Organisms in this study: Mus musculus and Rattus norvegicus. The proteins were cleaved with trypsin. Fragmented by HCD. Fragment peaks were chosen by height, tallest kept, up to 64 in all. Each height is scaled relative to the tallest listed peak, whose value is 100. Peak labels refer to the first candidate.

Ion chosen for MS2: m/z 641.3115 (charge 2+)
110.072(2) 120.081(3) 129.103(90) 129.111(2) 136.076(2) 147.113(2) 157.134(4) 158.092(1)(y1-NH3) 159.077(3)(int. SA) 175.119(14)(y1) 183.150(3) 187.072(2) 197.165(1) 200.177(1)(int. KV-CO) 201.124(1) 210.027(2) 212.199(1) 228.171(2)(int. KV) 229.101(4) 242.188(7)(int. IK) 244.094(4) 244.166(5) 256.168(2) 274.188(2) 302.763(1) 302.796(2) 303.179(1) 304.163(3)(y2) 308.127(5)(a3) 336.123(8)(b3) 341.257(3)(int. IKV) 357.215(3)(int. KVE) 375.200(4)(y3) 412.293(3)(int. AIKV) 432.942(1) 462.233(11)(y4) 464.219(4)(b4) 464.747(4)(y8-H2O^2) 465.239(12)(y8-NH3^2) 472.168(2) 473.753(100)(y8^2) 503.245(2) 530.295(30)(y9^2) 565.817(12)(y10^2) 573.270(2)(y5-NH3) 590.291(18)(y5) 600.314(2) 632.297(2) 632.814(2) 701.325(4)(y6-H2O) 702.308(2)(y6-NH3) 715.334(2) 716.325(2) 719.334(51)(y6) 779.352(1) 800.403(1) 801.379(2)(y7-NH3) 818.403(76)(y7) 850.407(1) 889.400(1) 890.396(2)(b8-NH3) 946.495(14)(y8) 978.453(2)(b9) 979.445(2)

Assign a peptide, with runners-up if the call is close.
C[Trioxidation]AIKVEQSAER (0.90)

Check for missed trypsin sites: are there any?
1, namely after K4.

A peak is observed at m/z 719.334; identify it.
m/z: 719.334 | Ion: y6 | Description: the last 6 residues (EQSAER), charge 1+